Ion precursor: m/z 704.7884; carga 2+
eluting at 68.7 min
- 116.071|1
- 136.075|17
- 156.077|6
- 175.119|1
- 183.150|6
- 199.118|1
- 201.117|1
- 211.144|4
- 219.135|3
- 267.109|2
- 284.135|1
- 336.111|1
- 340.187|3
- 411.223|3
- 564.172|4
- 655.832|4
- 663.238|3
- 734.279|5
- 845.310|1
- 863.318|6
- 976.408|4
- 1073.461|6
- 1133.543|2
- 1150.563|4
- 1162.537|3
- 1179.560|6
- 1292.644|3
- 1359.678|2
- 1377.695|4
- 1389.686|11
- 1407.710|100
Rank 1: GDYPLEAVC[+45.9877]MQH (prob. 99%)
Chemical formula: C59H89N15O19S3 | Bond coverage: 8 of 11 | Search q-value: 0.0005 | Precursor neutral mass: 1407.562 Da | Order not shown by the fragments: G1-Y3, C9-M10
Assigned peaks:
156.077	y1 +H
284.135	y2 +Q
564.172	y4 +C[+45.9877]M
663.238	y5 +V
734.279	y6 +A
863.318	y7 +E
976.408	y8 +L
1073.461	y9 +P
267.109	y2-17
845.310	y7-18
340.187	int. PLE
411.223	int. PLEA
136.075	imm. Y

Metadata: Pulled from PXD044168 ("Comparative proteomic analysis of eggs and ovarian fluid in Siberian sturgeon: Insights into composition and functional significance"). Source species: Acipenser baerii. Comparative proteomic study of eggs and ovarian fluid collected from the same five hormonally stimulated Siberian sturgeon females in the spawning season. The aim was to characterise the protein composition of both materials and identify differentially abundant proteins and their functions. The proteins underwent trypsin digestion. Recorded on Orbitrap Exploris 480.